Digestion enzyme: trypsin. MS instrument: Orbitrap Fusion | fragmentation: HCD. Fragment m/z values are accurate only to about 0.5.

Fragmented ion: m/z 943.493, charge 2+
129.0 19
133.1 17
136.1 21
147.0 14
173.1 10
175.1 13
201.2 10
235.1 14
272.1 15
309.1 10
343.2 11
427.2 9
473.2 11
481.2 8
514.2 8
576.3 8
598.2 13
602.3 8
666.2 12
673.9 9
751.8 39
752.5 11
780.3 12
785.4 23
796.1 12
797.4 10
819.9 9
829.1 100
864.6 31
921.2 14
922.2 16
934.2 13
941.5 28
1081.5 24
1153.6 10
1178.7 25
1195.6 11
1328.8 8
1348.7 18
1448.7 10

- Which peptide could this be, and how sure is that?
  SAAPGPGPGLGDENPLLAPR
Conf.: firm
Next best: n/a

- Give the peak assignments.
  * 175.1 = y1
* 272.1 = y2
* 309.1 = b4-H2O
* 343.2 = y3
* 481.2 = b6
* 751.8 = y15++
* 780.3 = y7 or y16++
* 819.9 = y17-H2O++
* 829.1 = y17++
* 864.6 = y18++
* 1081.5 = y10
* 1348.7 = y13

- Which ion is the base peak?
  m/z 829.1 is y17++: the last 17 residues (PGPGPGLGDENPLLAPR), charge 2+.